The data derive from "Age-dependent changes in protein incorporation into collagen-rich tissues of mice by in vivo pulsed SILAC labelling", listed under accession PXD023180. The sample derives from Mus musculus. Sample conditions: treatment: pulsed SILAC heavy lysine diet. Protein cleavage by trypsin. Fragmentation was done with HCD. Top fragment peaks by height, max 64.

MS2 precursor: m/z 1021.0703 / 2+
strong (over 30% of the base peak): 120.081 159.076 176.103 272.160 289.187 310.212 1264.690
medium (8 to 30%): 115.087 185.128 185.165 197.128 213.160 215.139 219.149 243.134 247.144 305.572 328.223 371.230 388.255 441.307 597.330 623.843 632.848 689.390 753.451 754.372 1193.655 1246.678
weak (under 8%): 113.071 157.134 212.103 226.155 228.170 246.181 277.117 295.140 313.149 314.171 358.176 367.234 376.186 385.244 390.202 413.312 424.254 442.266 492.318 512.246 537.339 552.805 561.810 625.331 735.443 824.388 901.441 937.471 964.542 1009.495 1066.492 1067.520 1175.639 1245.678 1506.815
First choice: LTLLGGPTPNTGAALEFVLR(+0.98)
Confidence in the match: 90%
Alternatives: n/a
Calculated monoisotopic mass: 2040.1255 Da
Mass error: +0.2 ppm
Share of listed intensity explained: 76%
Bonds covered: 11 of 19
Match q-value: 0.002
Protein: Collagen alpha-3(VI) chain (Col6a3, E9PWQ3)
Protein's organism: Mus musculus
Precursor neutral mass: 2040.126 Da
Order taken from the database: L1-T2, G5-T8, P9-N10, T11-A13, L15-E16
Peak labels:
272.160 y2-NH3
289.187 y2
120.081 immonium F
310.212 b3-H2O
176.103 y1
159.076 y1-NH3
1264.690 b14
243.134 internal LE
1193.655 b13
753.451 b8
219.149 internal FV-CO
328.223 b3
215.139 b2
197.128 b2-H2O
213.160 internal VL
388.255 y3
441.307 b4
247.144 internal FV
185.165 internal VL-CO
185.128 internal AL
1246.678 b14-H2O
371.230 y3-NH3
512.246 internal PNTGAA
157.134 internal AL-CO
314.171 internal ALE
735.443 b8-H2O
313.149 internal TPN
277.117 internal EF
1506.815 b16
413.312 a4
537.339 b6-H2O
376.186 internal EFV
385.244 internal TLLG
295.140 internal TPN-H2O
1175.639 b13-H2O
390.202 internal LEF
358.176 internal EFV-H2O
212.103 internal PN
964.542 b10